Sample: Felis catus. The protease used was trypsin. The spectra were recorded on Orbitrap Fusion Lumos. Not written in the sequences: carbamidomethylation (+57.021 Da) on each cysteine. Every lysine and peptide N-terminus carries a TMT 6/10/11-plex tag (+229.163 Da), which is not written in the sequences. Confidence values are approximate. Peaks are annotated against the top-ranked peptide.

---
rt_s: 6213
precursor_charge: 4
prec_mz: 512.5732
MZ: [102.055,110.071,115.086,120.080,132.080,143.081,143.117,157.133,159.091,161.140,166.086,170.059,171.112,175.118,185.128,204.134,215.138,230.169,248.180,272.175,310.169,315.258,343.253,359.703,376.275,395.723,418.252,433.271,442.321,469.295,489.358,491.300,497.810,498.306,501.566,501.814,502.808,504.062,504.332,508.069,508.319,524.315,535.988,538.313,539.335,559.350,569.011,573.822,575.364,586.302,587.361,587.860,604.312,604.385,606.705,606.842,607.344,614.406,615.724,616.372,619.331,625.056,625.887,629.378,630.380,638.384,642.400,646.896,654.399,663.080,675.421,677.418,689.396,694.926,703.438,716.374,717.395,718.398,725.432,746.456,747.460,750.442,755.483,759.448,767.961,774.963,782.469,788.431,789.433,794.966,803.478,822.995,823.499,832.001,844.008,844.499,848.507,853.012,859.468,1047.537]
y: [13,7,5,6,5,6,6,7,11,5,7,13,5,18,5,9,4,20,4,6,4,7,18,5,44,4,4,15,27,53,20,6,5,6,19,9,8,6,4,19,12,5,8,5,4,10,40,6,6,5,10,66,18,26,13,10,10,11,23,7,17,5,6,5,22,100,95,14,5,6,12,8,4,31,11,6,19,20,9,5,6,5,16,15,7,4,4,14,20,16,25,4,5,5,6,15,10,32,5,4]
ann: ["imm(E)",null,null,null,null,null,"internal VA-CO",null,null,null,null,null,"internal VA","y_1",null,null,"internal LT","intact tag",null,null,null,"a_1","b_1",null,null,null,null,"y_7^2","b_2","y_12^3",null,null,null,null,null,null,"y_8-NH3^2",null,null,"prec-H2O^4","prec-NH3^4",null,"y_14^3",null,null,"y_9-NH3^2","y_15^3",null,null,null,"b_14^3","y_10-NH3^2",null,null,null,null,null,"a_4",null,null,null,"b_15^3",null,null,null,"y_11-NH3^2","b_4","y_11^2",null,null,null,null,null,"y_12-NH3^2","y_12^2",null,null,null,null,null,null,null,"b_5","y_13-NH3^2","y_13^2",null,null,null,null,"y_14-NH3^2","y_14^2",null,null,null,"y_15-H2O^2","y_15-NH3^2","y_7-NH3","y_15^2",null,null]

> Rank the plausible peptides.
* IVAELTGLRPVRPQIR	0.99

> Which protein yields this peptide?
D-amino-acid oxidase (DAO, A0ABI8ACL7), residues 375 to 390.